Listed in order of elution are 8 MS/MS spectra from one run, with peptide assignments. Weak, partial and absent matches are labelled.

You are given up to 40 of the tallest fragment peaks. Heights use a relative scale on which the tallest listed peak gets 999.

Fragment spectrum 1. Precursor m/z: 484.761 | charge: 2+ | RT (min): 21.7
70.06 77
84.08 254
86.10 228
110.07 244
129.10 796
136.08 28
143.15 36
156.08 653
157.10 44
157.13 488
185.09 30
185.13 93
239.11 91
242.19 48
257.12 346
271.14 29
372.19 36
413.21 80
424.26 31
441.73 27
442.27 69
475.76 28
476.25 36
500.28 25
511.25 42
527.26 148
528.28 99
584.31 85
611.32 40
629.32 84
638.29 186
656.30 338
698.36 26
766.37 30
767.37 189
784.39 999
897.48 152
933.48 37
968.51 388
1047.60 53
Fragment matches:
y1	156.08
y2	257.12
y4	413.21
y5	527.26
y6	656.30
y7	784.39
y8	897.48
b2	185.13
b4	442.27
y2-H2O	239.11
y6-H2O	638.29
y7-NH3	767.37
b4-H2O	424.26
a2	157.13
precursor-H2O^2	475.76
precursor-NH3^2	476.25
precursor	968.51
internal-GV-CO	129.10
internal-GV	157.10
internal-LK	242.19
internal-NGV	271.14
internal-KEN	372.19
imm(K-NH3)	84.08
imm(L/I)	86.10
imm(H)	110.07
Candidate peptides:
1) ALKENGVTH - secure
Cleavages seen: 7 of 8
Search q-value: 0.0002
Protein match: Synaptic vesicle membrane protein VAT-1 homolog (VAT1, Q99536)
Precursor neutral mass: 967.507 Da

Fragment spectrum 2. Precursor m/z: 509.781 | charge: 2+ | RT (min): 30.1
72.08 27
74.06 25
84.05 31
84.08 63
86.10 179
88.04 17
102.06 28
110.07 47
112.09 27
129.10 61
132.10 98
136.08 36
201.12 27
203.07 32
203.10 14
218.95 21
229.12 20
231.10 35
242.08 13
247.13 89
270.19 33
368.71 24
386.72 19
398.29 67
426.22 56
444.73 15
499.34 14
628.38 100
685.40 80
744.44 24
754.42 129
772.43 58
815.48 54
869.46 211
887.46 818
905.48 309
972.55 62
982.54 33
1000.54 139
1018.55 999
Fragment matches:
y1	132.10
y2	247.13
b2	270.19
b3	398.29
b4	499.34
b5	628.38
b6	685.40
b7	772.43
b7^2	386.72
b8	887.46
y2-H2O	229.12
b7-H2O	754.42
a7	744.44
precursor	1018.55
internal-SD	203.07
internal-TE-CO	203.10
internal-TE	231.10
imm(T)	74.06
imm(E-H2O)	84.05
imm(K-NH3)	84.08
imm(L/I)	86.10
imm(D)	88.04
imm(E)	102.06
imm(R-NH3)	112.09
Candidate peptides:
1) RLKTEGSDL - secure
Cleavages seen: 7 of 8
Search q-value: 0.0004
Protein match: Dolichyl-diphosphooligosaccharide--protein glycosyltransferase subunit 1 (RPN1, P04843)
Precursor neutral mass: 1017.547 Da

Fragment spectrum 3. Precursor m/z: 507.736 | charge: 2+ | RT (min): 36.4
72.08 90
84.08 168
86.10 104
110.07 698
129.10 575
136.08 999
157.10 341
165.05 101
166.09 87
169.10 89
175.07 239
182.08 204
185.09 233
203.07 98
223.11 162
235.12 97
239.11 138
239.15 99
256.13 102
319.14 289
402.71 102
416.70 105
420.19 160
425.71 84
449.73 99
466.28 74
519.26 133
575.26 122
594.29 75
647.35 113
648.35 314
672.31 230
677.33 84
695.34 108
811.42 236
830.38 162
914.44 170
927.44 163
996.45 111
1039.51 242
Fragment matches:
y1	166.09
y2	223.11
y5	575.26
y6	672.31
y8	830.38
y9	927.44
b2	185.09
b3	256.13
y4-H2O	420.19
a2	157.10
imm(H)	110.07
Candidate peptides:
1) SPASPHSQGF - secure
Cleavages seen: 7 of 9
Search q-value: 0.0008
Protein match: Oxysterol-binding protein-related protein 8 (OSBPL8, Q9BZF1)
Precursor neutral mass: 1013.457 Da

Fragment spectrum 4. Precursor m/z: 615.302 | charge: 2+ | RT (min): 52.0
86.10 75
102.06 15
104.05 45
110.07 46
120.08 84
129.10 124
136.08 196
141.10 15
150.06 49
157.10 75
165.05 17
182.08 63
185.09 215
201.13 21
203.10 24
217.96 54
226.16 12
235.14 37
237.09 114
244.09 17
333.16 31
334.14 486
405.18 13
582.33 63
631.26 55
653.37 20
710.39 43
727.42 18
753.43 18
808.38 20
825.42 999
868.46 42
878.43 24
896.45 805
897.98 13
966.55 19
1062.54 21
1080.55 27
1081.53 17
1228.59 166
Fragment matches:
y1	150.06
y2	237.09
y3	334.14
y4	405.18
b2	185.09
b5	582.33
b6	653.37
b7	710.39
b8	825.42
b9	896.45
b11	1080.55
b8-NH3	808.38
b9-H2O	878.43
b11-H2O	1062.54
a2	157.10
a9	868.46
internal-AGD	244.09
imm(L/I)	86.10
imm(M)	104.05
Candidate peptides:
1) SPRLQAGDAPSM - secure
Cleavages seen: 8 of 11
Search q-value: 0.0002
Protein match: Neuron navigator 2 (NAV2, Q8IVL1)
Precursor neutral mass: 1228.589 Da

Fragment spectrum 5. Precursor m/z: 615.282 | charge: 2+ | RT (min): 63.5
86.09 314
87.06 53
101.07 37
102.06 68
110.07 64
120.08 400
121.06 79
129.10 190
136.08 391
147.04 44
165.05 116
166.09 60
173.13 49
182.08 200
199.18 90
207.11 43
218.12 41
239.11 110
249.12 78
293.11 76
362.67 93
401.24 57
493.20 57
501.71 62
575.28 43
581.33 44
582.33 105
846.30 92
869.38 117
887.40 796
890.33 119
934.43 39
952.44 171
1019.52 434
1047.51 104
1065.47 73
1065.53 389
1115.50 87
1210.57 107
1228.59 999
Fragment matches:
y1	166.09
b5	575.28
imm(N)	87.06
imm(E)	102.06
imm(F)	120.08
Candidate peptides:
1) KVMSEFNNNF - uncertain
Precursor neutral mass: 1228.549 Da

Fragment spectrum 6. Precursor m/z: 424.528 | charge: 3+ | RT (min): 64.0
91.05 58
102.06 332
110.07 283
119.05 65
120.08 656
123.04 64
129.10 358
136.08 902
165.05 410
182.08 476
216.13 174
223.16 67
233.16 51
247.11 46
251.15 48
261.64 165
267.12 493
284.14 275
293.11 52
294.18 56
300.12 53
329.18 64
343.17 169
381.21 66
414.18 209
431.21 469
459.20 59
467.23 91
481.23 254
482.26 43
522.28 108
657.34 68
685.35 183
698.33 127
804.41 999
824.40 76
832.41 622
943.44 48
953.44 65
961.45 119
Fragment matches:
y1	182.08
b2	251.15
b4	522.28
b4^2	261.64
b5	685.35
b5^2	343.17
b6	832.41
b7	961.45
b7^2	481.23
y2-H2O	293.11
b7-H2O	943.44
a2	223.16
a5	657.34
imm(E)	102.06
imm(H)	110.07
imm(F)	120.08
imm(Y)	136.08
Candidate peptides:
1) HLRDYFEEY - secure
Cleavages seen: 6 of 8
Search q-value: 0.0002
Protein match: Heterogeneous nuclear ribonucleoproteins A2/B1 (HNRNPA2B1, P22626)
Precursor neutral mass: 1270.562 Da

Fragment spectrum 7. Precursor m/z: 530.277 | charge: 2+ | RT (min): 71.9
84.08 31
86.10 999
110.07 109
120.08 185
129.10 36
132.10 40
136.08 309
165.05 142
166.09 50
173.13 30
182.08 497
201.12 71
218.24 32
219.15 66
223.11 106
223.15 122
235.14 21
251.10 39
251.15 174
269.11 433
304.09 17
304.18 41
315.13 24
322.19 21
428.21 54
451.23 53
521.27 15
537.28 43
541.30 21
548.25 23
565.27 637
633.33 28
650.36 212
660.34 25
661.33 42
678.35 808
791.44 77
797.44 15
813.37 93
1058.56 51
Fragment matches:
y1	182.08
y2	269.11
b2	251.15
b3	322.19
b4	451.23
b5	565.27
b6	678.35
b7	791.44
y2-H2O	251.10
b3-H2O	304.18
b5-NH3	548.25
b6-H2O	660.34
b6-NH3	661.33
a2	223.15
a5	537.28
a6	650.36
precursor-H2O^2	521.27
internal-LS-CO	173.13
internal-LS	201.12
internal-AEN	315.13
internal-IAEN	428.21
imm(L/I)	86.10
imm(H)	110.07
imm(Y)	136.08
Candidate peptides:
1) HIAENILSY - secure
Cleavages seen: 7 of 8
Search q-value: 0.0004
Precursor neutral mass: 1058.539 Da

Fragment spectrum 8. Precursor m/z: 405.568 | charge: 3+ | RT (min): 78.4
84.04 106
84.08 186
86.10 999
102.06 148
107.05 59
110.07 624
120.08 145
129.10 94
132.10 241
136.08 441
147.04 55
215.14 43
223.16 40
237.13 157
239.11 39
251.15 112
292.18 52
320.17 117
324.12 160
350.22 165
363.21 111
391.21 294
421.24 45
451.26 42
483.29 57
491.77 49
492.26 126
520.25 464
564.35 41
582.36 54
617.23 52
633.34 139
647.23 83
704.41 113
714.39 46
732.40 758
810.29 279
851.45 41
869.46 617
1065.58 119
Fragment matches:
y1	132.10
y4	483.29
y5	582.36
b2	320.17
b3	391.21
b4	520.25
b5	633.34
b6	732.40
b7	869.46
b8^2	491.77
y2-H2O	215.14
y5-H2O	564.35
b6-H2O	714.39
b7-H2O	851.45
b9-H2O	1065.58
a2	292.18
a3	363.21
a4	492.26
a6	704.41
internal-HL-CO	223.16
internal-VH	237.13
internal-HL	251.15
internal-IVH	350.22
internal-VHLT	451.26
imm(E-H2O)	84.04
imm(L/I)	86.10
imm(E)	102.06
imm(H)	110.07
imm(Y)	136.08
Candidate peptides:
1) RYAEIVHLTL - secure
Cleavages seen: 8 of 9
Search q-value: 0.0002
Protein match: V-type proton ATPase subunit B, brain isoform (ATP6V1B2, P21281)
Precursor neutral mass: 1213.682 Da

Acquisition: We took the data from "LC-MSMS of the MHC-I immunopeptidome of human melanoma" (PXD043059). Sample: Homo sapiens. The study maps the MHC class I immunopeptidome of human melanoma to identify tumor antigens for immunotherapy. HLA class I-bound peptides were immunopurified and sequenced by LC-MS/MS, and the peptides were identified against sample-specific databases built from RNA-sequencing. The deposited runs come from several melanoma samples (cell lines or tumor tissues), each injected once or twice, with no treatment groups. Conditions of this sample: extract: MHC class I immunoprecipitated peptides. Undigested sample; no protease applied. Which instrument? orbitrap.